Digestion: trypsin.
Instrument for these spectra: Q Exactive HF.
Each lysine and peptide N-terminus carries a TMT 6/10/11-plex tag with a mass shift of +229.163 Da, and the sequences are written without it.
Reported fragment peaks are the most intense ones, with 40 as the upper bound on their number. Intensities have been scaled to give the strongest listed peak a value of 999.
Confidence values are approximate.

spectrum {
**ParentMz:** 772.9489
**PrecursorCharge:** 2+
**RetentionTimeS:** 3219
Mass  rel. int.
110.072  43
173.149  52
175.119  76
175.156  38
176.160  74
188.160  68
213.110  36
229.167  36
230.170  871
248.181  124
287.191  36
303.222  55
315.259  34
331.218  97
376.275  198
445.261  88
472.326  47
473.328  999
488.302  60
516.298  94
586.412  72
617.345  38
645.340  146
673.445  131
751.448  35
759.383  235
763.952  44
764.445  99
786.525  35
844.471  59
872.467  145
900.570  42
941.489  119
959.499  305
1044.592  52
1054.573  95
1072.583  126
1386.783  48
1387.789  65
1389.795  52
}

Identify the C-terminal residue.
K, lysine.

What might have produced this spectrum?
TNAENISIPK
Conf.: firm
Runners-up: none close

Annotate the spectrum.
230.170 is tag ion; 303.222 is a1; 331.218 is b1; 376.275 is y1; 445.261 is b2; 473.328 is y2; 488.302 is a3; 516.298 is b3; 586.412 is y3; 617.345 is a4; 645.340 is b4; 673.445 is y4; 759.383 is b5; 763.952 is precursor-H2O^2; 764.445 is precursor-NH3^2; 786.525 is y5; 844.471 is a6; 872.467 is b6; 900.570 is y6; 941.489 is b7-H2O; 959.499 is b7; 1044.592 is a8; 1054.573 is b8-H2O; 1072.583 is b8